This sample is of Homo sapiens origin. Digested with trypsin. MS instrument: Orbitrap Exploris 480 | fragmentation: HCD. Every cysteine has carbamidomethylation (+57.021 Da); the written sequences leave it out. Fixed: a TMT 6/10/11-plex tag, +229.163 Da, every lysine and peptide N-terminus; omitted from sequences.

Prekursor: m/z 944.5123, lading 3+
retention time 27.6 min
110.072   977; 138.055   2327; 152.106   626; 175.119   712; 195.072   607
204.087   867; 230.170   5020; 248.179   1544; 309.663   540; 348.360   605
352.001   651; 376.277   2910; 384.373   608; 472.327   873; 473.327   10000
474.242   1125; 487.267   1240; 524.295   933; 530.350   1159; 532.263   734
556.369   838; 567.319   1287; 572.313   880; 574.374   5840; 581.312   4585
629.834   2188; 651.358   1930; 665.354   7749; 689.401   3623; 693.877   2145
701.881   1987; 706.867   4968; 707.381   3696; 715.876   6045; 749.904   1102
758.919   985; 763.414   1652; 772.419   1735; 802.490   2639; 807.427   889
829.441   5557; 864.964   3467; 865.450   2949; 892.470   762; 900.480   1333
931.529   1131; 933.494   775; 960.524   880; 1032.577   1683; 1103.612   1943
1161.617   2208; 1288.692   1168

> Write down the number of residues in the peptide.
Length: 20 residues.

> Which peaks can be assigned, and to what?
cleaved tag at 230.170; y1 at 376.277; y2 at 473.327; b2 at 474.242; b5^2 at 524.295; y3-18 at 556.369; b6-18^2 at 572.313; y3 at 574.374; b6^2 at 581.312; b7^2 at 629.834; b8^2 at 665.354; y4 at 689.401; b9-18^2 at 706.867; b9^2 at 715.876; b10-18^2 at 763.414; b10^2 at 772.419; y5 at 802.490; b11^2 at 829.441; b12^2 at 864.964; b13^2 at 900.480; y6 at 931.529; b4 at 960.524; y7 at 1032.577; y8 at 1103.612; b6 at 1161.617; y10 at 1288.692

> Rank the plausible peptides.
EDKESNPATINAATELDTPK, confident, 99%